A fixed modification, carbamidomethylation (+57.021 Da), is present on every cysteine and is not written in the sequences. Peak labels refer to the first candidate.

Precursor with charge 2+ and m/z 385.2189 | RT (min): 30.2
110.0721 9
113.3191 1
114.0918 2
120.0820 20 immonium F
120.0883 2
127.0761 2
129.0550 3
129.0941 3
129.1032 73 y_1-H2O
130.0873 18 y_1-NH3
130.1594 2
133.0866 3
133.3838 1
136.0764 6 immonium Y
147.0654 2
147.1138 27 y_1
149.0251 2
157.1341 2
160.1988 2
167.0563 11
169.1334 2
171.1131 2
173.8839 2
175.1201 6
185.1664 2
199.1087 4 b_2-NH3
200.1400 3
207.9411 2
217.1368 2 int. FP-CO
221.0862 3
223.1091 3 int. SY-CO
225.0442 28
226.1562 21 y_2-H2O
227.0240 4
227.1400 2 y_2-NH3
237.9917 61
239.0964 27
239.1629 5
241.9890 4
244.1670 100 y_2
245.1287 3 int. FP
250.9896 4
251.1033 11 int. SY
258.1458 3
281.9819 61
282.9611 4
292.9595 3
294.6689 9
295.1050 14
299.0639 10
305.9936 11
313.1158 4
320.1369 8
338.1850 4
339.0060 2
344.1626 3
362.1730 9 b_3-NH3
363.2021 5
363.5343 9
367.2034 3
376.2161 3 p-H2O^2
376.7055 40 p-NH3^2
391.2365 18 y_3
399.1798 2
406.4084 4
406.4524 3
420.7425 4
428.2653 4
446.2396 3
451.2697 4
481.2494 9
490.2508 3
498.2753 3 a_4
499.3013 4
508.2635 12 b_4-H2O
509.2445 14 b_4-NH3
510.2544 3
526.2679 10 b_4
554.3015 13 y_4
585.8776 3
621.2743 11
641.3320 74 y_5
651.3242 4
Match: KSYFPK
Estimated probability: 0.99
Mods: none; Formula: C38H56N8O9; Calculated mass: 768.4170 Da; Precursor mass error: +8.1 ppm; Matched intensity: 54%; Cleavages seen: 5 of 5; Source protein: Metal cation symporter ZIP8 (SLC39A8, Q9C0K1); Position in protein: 155-160; Stretches of unproven order: none

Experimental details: Taxonomy: Homo sapiens. Peptides were generated by digestion with trypsin. Precursors were fragmented using HCD.